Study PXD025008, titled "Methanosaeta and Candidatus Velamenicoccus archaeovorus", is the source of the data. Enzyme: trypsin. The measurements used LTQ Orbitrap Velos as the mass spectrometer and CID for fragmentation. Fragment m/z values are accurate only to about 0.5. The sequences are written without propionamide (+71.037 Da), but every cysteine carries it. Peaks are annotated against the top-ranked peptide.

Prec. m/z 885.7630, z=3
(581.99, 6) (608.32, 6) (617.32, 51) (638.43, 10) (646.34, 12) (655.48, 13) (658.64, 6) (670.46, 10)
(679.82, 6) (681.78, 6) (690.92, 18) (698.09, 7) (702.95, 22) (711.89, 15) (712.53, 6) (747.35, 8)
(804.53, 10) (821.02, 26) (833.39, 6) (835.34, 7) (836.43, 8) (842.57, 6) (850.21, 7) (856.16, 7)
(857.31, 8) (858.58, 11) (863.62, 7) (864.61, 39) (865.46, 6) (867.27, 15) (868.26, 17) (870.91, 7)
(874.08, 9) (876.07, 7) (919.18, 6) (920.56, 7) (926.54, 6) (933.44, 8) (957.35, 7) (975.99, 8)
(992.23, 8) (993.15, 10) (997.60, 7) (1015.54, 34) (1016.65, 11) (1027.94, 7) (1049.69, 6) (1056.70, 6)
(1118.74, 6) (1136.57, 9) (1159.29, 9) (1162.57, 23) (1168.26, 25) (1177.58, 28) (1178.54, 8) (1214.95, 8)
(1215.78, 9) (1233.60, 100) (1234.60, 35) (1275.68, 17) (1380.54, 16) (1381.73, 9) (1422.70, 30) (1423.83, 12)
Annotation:
670.46,y6
833.39,y7
920.56,y8
1136.57,y10
1233.60,y11
617.32,y11^2
1380.54,y12
690.92,y12^2
747.35,y13^2
821.02,y14^2
1015.54,b9
1162.57,b10
581.99,b10^2
1275.68,b11
638.43,b11^2
1422.70,b12
711.89,b12^2
1118.74,b19^2
1168.26,b20^2
608.32,y11-H2O^2
681.78,y12-H2O^2
997.60,b9-H2O
702.95,b12-H2O^2
1027.94,b18-H2O^2
1159.29,b20-H2O^2
1016.65,b9 isotope
1234.60,y11 isotope
1381.73,y12 isotope
1423.83,b12 isotope
Putative IDs:
  KLDDSIETIFLM(ox)PSESYSYVSSK | 99%
Mods: oxidation on M12; Precursor mass error: -0.1 ppm; Share of listed intensity explained: 61%; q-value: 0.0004; Observed mass: 2654.267 Da; Residues whose order the peaks leave open: K1-I9, S14-E15, S18-Y19, S21-K23